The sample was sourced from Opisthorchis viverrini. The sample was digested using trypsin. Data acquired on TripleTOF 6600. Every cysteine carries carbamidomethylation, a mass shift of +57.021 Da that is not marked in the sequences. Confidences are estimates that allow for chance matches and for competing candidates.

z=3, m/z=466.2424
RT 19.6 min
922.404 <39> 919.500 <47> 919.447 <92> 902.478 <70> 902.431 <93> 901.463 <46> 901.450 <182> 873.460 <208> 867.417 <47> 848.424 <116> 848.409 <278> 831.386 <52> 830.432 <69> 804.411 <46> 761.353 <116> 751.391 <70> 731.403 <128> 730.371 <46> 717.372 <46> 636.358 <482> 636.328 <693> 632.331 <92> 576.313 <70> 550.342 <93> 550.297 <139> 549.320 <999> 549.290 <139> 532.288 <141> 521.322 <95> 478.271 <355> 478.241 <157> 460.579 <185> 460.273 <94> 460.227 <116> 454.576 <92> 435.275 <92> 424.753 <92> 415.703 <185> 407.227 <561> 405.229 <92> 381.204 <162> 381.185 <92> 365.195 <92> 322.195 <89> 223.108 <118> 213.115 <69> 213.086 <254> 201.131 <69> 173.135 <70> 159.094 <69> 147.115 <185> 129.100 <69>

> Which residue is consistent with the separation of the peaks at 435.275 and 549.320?
Observed 114.045, residue mass 114.043, matched to asparagine (N).

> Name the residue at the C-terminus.
K, that is, lysine.

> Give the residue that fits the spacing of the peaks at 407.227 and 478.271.
They sit 71.044 apart, and that matches alanine (A) (residue mass 71.037).

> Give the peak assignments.
y1 = 147.115 | y3 = 407.227 | y4 = 478.271 | y6 = 636.328 | y8 = 848.409 | b4 = 435.275 | b5 = 549.320 | b7++ = 381.204 | b8 = 848.424 | b9 = 919.447 | b9++ = 460.227 | b5-NH3 = 532.288 | b8-NH3 = 831.386 | b8-H2O++ = 415.703 | b9-H2O = 901.450 | b9-NH3 = 902.431 | parent-NH3+++ = 460.579 | int. PD = 213.086 | int. HLN = 365.195

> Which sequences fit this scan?
ALHLNPDSAAPYK
Probability: 99%